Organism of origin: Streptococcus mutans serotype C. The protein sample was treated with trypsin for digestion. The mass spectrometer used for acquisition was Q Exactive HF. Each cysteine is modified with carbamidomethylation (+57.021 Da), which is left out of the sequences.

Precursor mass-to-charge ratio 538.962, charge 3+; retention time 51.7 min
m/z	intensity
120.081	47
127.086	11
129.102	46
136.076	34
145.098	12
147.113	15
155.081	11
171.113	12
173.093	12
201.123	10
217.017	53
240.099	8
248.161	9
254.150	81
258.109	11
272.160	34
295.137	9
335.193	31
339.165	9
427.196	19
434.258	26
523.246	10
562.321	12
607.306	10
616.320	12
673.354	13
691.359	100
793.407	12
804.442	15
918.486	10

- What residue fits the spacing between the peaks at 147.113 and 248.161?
  The observed gap, 101.048, agrees with the residue mass of threonine (T), 101.048.

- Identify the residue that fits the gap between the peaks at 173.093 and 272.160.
  The spacing of 99.067 matches valine (V), whose residue mass is 99.068.

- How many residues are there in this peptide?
  Number of residues: 15.

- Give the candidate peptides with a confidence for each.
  {"ATVLPTNNIEQVSTK": "firm, 99%"}

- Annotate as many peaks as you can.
  y6+	691.359
b3-H2O+	254.150
y1-H2O+	129.102
b3+	272.160
y3+	335.193
y4+	434.258
PTNN internal	427.196
y7+	804.442
y1+	147.113
y6-H2O+	673.354
a2+	145.098
y5+	562.321
b8-H2O+	793.407
b2+	173.093
b2-H2O+	155.081
EQ internal	258.109
TV internal	201.123
y8+	918.486
y11-NH3++	607.306
y2+	248.161
EQ-H2O internal	240.099

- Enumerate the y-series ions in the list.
  y1, y2, y3, y4, y5, y6, y7 and y8.

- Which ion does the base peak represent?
  mz=691.359; ion=y6+; description=the last 6 residues (EQVSTK), charge 1+